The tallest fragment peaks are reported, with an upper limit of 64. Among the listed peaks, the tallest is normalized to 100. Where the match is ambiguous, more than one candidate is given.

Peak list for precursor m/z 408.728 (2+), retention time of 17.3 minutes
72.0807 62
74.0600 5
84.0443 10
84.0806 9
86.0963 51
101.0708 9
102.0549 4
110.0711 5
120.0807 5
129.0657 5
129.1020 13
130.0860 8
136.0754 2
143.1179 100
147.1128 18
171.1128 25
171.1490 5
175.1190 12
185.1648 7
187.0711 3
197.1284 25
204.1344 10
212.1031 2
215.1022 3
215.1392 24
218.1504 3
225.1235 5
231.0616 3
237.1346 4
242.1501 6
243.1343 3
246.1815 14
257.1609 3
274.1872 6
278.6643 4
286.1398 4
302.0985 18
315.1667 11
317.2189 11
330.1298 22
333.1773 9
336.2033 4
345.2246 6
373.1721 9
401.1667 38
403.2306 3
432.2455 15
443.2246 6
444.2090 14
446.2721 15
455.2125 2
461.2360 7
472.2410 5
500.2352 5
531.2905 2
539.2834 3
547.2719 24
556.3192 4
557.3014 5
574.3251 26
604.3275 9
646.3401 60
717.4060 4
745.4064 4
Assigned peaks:
147.1128  y1+ +K
246.1815  y2+ +V
317.2189  y3+ +A
432.2455  y4+ +D
547.2719  y5+ +D
646.3401  y6+ +V
745.4064  y7+ +V
171.1128  b2+ +AV
500.2352  b5+ +VDD
129.1020  y1-H2O+
130.0860  y1-NH3+
143.1179  a2+
472.2410  a5+
187.0711  int DA
215.1022  int VD
231.0616  int DD
286.1398  int DAV
302.0985  int DDA
330.1298  int VDD
401.1667  int VDDA
72.0807  imm. V
84.0806  imm. K-NH3
Ranked matches:
* AVVDDAVK - 99%
Monoisotopic mass: 815.4389 Da | Matched intensity: 57% | Bonds covered: 7 of 7 | Source protein: Pyruvate dehydrogenase E1 component subunit alpha (PDHE1A, S8ENF7) | Observed mass: 815.441 Da | Residues whose order the peaks leave open: none

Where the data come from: The sample originates from Toxoplasma gondii ME49. Digestion: trypsin. Spectrometer: Orbitrap Eclipse.